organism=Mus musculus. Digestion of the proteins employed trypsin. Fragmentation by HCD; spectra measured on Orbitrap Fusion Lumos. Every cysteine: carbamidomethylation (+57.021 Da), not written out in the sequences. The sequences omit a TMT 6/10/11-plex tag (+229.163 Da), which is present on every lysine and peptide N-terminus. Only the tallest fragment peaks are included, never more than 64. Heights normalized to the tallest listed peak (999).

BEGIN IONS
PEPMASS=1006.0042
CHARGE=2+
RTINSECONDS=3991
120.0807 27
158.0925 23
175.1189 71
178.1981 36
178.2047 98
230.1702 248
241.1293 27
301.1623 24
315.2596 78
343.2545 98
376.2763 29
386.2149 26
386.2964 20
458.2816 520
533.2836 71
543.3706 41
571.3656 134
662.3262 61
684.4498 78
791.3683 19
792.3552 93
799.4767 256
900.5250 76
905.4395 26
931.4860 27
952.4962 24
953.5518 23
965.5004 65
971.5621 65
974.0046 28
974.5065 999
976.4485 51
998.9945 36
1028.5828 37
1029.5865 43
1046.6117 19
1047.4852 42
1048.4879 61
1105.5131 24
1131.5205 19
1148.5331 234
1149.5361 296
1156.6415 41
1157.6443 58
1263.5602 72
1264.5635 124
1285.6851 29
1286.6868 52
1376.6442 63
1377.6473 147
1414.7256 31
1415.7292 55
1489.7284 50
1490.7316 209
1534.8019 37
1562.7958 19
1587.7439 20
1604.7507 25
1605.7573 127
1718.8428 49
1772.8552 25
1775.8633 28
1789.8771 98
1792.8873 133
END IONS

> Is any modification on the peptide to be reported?
Yes, it is modified: oxidation on M15.

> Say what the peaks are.
y1 +R	175.1189
b1 +L	343.2545
b2 +D	458.2816
b3 +I	571.3656
b4 +L	684.4498
b5 +D	799.4767
b6 +T	900.5250
b7 +A	971.5621
b8 +G	1028.5828
b9 +Q	1156.6415
b10 +E	1285.6851
b11 +E	1414.7256
y1-NH3	158.0925
y4-CH4SO	386.2149
y5-CH4SO	533.2836
y6-CH4SO	662.3262
y7-CH4SO	791.3683
y9-CH4SO	976.4485
y10-CH4SO	1047.4852
y11-CH4SO	1148.5331
y12-CH4SO	1263.5602
y13-CH4SO	1376.6442
y14-CH4SO	1489.7284
y15-CH4SO	1604.7507
b7-H2O	953.5518
a1	315.2596
a3	543.3706
parent-CH4SO 2+	974.0046
imm(F)	120.0807
whole tag	230.1702
b8 M+1	1029.5865
y11-CH4SO M+1	1149.5361
b9 M+1	1157.6443

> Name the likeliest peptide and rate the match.
LDILDTAGQEEFGAM[Oxidation]R
Confidence: 0.99